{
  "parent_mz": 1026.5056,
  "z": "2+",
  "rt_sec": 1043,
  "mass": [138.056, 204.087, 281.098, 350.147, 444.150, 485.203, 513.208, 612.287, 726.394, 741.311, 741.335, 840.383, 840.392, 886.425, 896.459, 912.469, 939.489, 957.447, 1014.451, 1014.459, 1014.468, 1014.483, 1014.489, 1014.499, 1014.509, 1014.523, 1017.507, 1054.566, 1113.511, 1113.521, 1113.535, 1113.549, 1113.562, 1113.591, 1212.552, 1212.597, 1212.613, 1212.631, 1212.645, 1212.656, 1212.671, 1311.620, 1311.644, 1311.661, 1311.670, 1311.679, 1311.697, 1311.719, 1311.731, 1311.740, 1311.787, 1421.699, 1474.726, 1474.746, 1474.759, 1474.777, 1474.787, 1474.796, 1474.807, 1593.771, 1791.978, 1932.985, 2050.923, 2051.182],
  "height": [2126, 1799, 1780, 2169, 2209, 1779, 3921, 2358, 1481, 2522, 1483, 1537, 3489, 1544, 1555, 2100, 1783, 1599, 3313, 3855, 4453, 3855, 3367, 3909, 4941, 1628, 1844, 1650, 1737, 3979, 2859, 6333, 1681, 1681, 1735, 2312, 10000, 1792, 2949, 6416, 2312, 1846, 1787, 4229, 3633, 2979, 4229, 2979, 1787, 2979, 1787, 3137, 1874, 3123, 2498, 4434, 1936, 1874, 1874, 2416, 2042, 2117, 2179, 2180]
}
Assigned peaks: 886.425 is y8 | 957.447 is y9 +A | 1014.468 is y10 +G | 1113.549 is y11 +V | 1212.613 is y12 +V | 1311.679 is y13 +V | 1474.746 is y14 +Y | 912.469 is y17^2 +PDH | 741.311 is b6 | 840.392 is b7 +V | 939.489 is b8 +V | 741.335 is y7-NH3 | 1593.771 is y15-H2O | 1017.507 is prec-H2O^2 | 350.147 is int PDH | 513.208 is int PDHY | 612.287 is int PDHYV
Possible identities:
* VEPDHYVVVGAQRDAWGPG | very likely
Mods: none
Calculated mass: 2050.9861 Da
Precursor error: +5.1 ppm
Matched intensity: 31%
Cleavages seen: 8 of 18
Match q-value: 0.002
Source protein: Transferrin receptor protein 1 (TFRC, P02786)
Location: 397-415
Residues the ladder does not order: V1-E2, P3-H5, Q12-G19

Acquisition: Species of origin: Homo sapiens. No protease step here; the peptides were measured undigested. MS used: TripleTOF 5600.